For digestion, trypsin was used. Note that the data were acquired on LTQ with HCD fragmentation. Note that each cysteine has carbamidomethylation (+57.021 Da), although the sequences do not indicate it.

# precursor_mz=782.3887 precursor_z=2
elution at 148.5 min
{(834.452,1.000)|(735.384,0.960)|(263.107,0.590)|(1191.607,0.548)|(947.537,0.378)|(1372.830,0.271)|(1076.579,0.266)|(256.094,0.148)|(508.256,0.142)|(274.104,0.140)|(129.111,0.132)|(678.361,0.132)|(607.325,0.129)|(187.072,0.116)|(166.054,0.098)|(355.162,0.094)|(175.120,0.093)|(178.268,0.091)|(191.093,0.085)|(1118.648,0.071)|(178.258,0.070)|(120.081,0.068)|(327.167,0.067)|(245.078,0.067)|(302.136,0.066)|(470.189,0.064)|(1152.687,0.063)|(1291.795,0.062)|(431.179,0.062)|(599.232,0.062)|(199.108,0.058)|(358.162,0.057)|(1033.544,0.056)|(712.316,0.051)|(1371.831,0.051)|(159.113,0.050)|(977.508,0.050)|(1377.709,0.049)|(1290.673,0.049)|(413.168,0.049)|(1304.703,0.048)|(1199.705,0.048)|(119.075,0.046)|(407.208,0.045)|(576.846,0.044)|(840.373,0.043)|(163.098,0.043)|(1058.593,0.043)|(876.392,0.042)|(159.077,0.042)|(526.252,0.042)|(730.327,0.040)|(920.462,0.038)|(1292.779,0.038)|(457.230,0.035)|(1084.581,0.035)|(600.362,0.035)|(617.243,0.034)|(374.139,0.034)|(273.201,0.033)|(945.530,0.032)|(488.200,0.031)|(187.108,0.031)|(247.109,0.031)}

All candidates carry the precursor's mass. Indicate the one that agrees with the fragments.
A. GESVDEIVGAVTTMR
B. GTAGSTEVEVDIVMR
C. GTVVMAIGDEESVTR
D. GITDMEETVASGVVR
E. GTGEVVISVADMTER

A (GESVDEIVGAVTTMR). In terms of matched b and y ions, the counts are 17 for A, 2 for B, 2 for C, 1 for D and 2 for E.

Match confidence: confident
Peak assignments: a2 159.077; internal-SV-CO 159.113; y1 175.120; b2 187.072; internal-SV 187.108; internal-DE 245.078; b3-H2O 256.094; b3 274.104; internal-SVD 302.136; b4-H2O 355.162; internal-DEI 358.162; y3 407.208; internal-ESVD 431.179; internal-VDEI 457.230; b5-H2O 470.189; b5 488.200; y4 508.256; b6-H2O 599.232; y5 607.325; b6 617.243; y6 678.361; b7-H2O 712.316; b7 730.327; y7 735.384; y8 834.452; y9 947.537; y10 1076.579; y11 1191.607; y12 1290.673; y13 1377.709